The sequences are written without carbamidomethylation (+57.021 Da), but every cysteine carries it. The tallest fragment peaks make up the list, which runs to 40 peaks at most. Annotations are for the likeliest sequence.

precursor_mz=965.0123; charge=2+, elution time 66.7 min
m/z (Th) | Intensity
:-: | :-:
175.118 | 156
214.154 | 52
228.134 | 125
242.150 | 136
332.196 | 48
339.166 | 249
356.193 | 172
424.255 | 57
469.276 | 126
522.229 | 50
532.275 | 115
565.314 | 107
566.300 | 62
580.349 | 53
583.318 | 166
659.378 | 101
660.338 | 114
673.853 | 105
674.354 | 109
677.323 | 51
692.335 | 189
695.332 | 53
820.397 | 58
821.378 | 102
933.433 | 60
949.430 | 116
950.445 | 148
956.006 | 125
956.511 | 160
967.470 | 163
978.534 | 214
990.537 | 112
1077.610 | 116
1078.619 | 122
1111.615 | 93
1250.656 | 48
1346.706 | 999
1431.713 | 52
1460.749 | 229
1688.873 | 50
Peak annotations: 175.118 (y1); 214.154 (a2); 228.134 (int. IN); 242.150 (b2); 339.166 (b3-NH3); 356.193 (b3); 469.276 (b4); 565.314 (b5-H2O); 583.318 (b5); 659.378 (y6); 673.853 (y13^2); 674.354 (y13^2 13C); 956.006 (parent-H2O^2); 956.511 (parent-H2O^2 13C); 978.534 (y9); 1077.610 (y10); 1078.619 (y10 13C); 1346.706 (y13); 1460.749 (y14)
First choice: QINLNPGDVGYVQAALTR - high
Mass error: -0.8 ppm | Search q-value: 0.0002 | Organism: Synechocystis sp. | Precursor neutral mass: 1928.010 Da | Residues the ladder does not order: Q1-I2, P6-D8, G10-V12, Q13-T17

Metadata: The origin of the sample is Synechocystis sp. PCC 6803 substr. GT-S. Sample details: treatment: BS3 chemical cross-linking. Protease used: trypsin. Tandem mass spectra were obtained on Q Exactive HF.